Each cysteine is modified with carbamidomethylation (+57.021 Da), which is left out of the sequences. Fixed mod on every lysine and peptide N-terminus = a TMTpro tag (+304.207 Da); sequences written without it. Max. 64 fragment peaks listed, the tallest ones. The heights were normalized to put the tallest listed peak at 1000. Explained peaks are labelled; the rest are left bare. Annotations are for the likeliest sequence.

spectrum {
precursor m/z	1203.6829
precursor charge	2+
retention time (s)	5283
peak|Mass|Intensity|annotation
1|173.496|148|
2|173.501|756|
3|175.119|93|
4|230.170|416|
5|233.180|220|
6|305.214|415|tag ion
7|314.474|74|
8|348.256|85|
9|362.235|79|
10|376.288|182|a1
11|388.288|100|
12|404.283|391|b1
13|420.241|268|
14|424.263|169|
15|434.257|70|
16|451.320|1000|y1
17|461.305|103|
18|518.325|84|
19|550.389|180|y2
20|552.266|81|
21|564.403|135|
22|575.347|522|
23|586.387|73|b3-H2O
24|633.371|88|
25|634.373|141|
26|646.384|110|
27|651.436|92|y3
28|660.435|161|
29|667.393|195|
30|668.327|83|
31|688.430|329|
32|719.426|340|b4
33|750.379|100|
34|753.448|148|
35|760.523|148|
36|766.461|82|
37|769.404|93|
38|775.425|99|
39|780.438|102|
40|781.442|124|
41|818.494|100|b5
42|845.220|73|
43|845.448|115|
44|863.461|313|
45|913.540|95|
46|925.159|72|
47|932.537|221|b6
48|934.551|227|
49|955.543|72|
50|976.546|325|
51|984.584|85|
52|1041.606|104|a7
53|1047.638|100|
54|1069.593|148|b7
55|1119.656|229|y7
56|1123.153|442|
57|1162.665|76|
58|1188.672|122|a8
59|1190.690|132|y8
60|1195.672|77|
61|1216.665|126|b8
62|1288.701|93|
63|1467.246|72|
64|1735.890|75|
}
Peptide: VSLDVNHFAPEELTVK (confident)
Modified residues: only the fixed ones
Explained intensity: 33%
Protein match: Heat shock protein beta-1 (Hspb1, P42930)
Organism: Rattus norvegicus
Order not fixed by the main ion series: S2-D4, P10-L13

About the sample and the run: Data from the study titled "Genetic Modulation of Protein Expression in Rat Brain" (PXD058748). This one is from Rattus norvegicus. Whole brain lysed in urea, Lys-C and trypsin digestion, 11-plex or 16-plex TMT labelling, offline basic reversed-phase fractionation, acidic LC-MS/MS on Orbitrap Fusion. Cleavage enzyme: trypsin. Peptides were fragmented with HCD and the spectra were recorded on Orbitrap Fusion.